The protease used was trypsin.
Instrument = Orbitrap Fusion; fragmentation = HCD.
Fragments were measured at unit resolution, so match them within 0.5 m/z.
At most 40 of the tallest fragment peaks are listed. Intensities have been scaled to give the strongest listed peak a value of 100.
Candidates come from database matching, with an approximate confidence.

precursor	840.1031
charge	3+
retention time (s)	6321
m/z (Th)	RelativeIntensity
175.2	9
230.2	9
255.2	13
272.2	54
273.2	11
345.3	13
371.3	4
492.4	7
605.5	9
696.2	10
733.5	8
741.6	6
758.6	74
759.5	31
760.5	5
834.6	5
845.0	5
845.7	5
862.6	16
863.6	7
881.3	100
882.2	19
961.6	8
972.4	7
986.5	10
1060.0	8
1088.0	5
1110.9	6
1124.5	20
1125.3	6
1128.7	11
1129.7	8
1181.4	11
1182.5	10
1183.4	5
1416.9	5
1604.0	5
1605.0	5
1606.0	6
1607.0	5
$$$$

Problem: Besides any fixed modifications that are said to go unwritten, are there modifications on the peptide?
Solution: Affirmative: a TMT 6/10/11-plex tag on the N-terminus and carbamidomethylation on C7.

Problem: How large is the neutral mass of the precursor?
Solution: Multiplying (m/z − 1.00728) by 3 gives a neutral mass of 2517.287 Da.

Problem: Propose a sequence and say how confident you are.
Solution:
* (+229.16)-DFLQEVC(+57.02)LRPSADPIFEPR (0.99)

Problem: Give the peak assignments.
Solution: [(175.2, "y1+"), (272.2, "y2+"), (758.6, "y6+"), (1128.7, "y10+"), (345.3, "b1+"), (492.4, "b2+"), (605.5, "b3+"), (733.5, "b4+"), (862.6, "b5+"), (961.6, "b6+"), (696.2, "b9++"), (881.3, "b13++"), (986.5, "b15++"), (1124.5, "b17++"), (255.2, "y2-NH3+"), (741.6, "y6-NH3+"), (759.5, "y6+ isotope"), (863.6, "b5+ isotope"), (1129.7, "y10+ isotope")]

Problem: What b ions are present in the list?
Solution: b1, b2, b3, b4, b5, b6, b9, b13, b15 and b17.

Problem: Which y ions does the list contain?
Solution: y1, y2, y6 and y10.

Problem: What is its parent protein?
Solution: Bromodomain adjacent to zinc finger domain protein 2A (BAZ2A, Q9UIF9), residues 1474 to 1492.